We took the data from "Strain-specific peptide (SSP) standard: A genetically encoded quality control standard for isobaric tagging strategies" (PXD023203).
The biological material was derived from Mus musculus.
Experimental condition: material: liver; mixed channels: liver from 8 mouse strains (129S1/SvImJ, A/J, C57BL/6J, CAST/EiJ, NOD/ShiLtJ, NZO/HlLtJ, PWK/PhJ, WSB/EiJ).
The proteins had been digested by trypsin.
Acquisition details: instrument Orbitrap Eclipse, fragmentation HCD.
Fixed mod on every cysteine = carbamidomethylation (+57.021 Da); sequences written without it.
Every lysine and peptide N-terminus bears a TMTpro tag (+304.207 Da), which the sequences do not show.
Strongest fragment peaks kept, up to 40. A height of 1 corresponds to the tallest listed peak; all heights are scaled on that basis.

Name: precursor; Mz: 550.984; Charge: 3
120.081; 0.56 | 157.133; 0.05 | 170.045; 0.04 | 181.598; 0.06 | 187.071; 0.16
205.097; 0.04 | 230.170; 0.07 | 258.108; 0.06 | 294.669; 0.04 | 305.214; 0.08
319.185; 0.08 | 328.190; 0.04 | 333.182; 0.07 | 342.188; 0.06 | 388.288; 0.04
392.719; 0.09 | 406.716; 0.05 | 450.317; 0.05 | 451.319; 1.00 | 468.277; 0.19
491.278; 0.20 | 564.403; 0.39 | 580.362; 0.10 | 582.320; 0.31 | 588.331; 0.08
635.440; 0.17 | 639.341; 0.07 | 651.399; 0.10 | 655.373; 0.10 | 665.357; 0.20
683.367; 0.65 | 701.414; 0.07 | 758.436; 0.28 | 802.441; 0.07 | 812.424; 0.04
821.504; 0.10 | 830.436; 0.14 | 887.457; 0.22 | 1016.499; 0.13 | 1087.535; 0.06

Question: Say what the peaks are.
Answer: 451.319 is y1; 564.403 is y2; 635.440 is y3; 821.504 is y5; 468.277 is b1; 582.320 is b2; 683.367 is b3; 830.436 is b4; 887.457 is b5; 1016.499 is b6; 1087.535 is b7; 665.357 is b3-H2O; 812.424 is b4-H2O; 655.373 is a3; 802.441 is a4; 187.071 is internal GE; 205.097 is internal FG; 258.108 is internal GEA; 120.081 is immonium F; 305.214 is tag ion

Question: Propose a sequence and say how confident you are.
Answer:
#1 YNTFGEALK [0.99]

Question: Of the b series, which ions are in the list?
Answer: b1, b2, b3, b4, b5, b6 and b7.

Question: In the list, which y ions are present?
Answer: y1, y2, y3 and y5.

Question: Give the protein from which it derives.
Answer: Carbonic anhydrase 3 (Ca3, P16015), residues 127 to 135.